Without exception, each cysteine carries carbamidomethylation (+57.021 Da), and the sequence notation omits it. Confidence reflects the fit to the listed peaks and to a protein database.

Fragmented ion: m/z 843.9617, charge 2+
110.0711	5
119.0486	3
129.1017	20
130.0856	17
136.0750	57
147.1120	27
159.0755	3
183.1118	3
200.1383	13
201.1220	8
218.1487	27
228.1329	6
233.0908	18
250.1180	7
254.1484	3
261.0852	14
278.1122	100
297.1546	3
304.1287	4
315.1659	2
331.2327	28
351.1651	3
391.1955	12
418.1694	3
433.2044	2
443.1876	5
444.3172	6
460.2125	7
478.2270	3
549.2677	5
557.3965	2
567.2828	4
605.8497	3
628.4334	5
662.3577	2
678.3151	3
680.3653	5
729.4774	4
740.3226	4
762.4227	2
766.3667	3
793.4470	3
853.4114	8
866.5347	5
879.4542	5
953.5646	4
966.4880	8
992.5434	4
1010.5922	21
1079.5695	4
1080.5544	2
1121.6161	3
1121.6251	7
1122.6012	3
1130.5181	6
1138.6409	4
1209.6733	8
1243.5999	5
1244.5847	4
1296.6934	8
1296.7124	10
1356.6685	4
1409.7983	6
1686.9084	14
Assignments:
ion	m/z
imm(H)	110.0711
y1-H2O	129.1017
y1-NH3	130.0856
imm(Y)	136.0750
y1	147.1120
int. SA	159.0755
y2-H2O	200.1383
y2-NH3	201.1220
y2	218.1487
int. NL	228.1329
a2	250.1180
b2-NH3	261.0852
b2	278.1122
int. NLS-H2O	297.1546
int. NLS	315.1659
y3	331.2327
b3	391.1955
y4	444.3172
b4-H2O	460.2125
b4	478.2270
b5	549.2677
y5	557.3965
y6	628.4334
y7	729.4774
y15²⁺	762.4227
y8	866.5347
y9	953.5646
y10	1010.5922
y11-NH3	1121.6251
b11	1130.5181
y11	1138.6409
y12	1209.6733
b12	1243.5999
y13	1296.7124
b13	1356.6685
y14	1409.7983
precursor	1686.9084
Interpretation: YNLSAQGSHTALILAK
How sure: 99%
Other contenders: none found
Modified residues: none
Chemical formula: C75H123N21O23
Precursor error: -0.7 ppm
Backbone bonds with an ion: 15 of 15
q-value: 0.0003
Measured neutral mass: 1685.909 Da

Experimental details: Peptides were produced with trypsin as the protease. For these measurements the instrument was Q Exactive. The peak lists were processed by MaxQuant, which moves fragments of known charge to their 1+ m/z.